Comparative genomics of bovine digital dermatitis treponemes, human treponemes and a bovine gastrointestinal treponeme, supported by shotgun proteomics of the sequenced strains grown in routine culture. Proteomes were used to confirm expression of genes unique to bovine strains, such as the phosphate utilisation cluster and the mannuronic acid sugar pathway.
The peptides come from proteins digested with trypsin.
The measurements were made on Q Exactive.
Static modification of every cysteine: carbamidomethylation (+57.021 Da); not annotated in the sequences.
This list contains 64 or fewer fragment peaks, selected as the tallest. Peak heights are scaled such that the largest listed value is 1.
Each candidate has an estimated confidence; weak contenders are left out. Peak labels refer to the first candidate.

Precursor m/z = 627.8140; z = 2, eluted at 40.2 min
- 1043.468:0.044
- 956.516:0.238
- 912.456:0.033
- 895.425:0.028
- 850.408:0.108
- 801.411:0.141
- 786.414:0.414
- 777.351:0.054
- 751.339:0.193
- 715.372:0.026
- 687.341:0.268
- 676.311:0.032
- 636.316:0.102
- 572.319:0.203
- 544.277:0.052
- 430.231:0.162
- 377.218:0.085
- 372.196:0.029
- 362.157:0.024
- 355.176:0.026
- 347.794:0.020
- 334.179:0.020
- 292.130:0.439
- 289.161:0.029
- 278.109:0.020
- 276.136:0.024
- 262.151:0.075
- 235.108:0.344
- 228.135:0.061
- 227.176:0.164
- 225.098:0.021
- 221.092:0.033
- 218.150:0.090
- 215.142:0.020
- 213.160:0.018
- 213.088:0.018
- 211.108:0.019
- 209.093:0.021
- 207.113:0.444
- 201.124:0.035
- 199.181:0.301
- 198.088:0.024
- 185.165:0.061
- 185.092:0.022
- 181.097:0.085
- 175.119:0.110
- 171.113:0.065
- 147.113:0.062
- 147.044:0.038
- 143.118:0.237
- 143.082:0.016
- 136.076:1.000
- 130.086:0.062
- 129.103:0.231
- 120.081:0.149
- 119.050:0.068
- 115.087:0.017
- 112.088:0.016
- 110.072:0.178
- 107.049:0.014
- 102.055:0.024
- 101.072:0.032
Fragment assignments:
175.119: y1 +R
289.161: y2 +N
636.316: y5 +TVM[+15.9949]
751.339: y6 +D
850.408: y7 +V
235.108: b2 +AY
292.130: b3 +G
372.196: y3-CH4SO
572.319: y5-CH4SO
687.341: y6-CH4SO
786.414: y7-CH4SO
956.516: y9-CH4SO
801.411: b8-H2O
207.113: a2
143.118: internal-GI-CO
171.113: internal-GI
185.165: internal-IV-CO
201.124: internal-TV
213.160: internal-IV
221.092: internal-YG
112.088: immonium R-NH3
136.076: immonium Y
Candidate sequences: {"AYGIVDTVM[+15.9949]NR": "99%"}
Elemental formula: C53H87N15O18S | Mass error: +4.8 ppm | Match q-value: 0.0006 | Protein match: ATP-dependent Clp protease proteolytic subunit (clpP, A0A0B7GTQ8) | Observed mass: 1253.613 Da